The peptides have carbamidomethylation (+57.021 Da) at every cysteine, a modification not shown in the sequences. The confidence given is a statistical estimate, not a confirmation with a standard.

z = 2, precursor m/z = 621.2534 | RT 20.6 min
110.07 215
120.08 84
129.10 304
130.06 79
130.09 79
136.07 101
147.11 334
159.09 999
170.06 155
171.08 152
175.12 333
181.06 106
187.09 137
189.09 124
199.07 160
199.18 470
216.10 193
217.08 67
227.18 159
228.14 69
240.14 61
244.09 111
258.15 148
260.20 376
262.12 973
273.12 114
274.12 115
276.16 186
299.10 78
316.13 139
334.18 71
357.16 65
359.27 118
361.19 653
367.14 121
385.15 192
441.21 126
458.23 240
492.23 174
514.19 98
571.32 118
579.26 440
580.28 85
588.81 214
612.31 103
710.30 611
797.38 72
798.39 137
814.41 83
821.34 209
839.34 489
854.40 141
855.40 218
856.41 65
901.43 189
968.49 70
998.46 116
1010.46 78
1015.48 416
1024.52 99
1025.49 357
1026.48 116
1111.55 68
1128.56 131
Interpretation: ESWEMSSEEK
ID confidence: confident
Chemical formula: C51H76N12O22S; Theoretical neutral mass: 1240.4918 Da; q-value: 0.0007; Stretches of unproven order: E1-S2, S7-E8
Matched peaks:
110.07 215 unassigned
120.08 84 unassigned
129.10 304 y1-H2O
130.06 79 unassigned
130.09 79 y1-NH3
136.07 101 unassigned
147.11 334 y1
159.09 999 immonium W
170.06 155 unassigned
171.08 152 unassigned
175.12 333 unassigned
181.06 106 unassigned
187.09 137 unassigned
189.09 124 a2
199.07 160 b2-H2O
199.18 470 unassigned
216.10 193 unassigned
217.08 67 b2
227.18 159 unassigned
228.14 69 unassigned
240.14 61 unassigned
244.09 111 unassigned
258.15 148 y2-H2O
260.20 376 unassigned
262.12 973 unassigned
273.12 114 unassigned
274.12 115 unassigned
276.16 186 y2
299.10 78 unassigned
316.13 139 unassigned
334.18 71 unassigned
357.16 65 unassigned
359.27 118 unassigned
361.19 653 unassigned
367.14 121 unassigned
385.15 192 b3-H2O
441.21 126 unassigned
458.23 240 unassigned
492.23 174 y4
514.19 98 b4-H2O
571.32 118 unassigned
579.26 440 y5
580.28 85 unassigned
588.81 214 unassigned
612.31 103 unassigned
710.30 611 y6
797.38 72 unassigned
798.39 137 unassigned
814.41 83 unassigned
821.34 209 y7-H2O
839.34 489 y7
854.40 141 unassigned
855.40 218 unassigned
856.41 65 unassigned
901.43 189 unassigned
968.49 70 unassigned
998.46 116 unassigned
1010.46 78 unassigned
1015.48 416 unassigned
1024.52 99 unassigned
1025.49 357 unassigned
1026.48 116 unassigned
1111.55 68 unassigned
1128.56 131 unassigned

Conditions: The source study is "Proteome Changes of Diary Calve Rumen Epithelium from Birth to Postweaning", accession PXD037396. Source species: Bos taurus. Sample details: strain: Holstein; material: rumen epithelium. Peptides were generated by digestion with trypsin. Instrument: Q Exactive HF; fragmentation: HCD.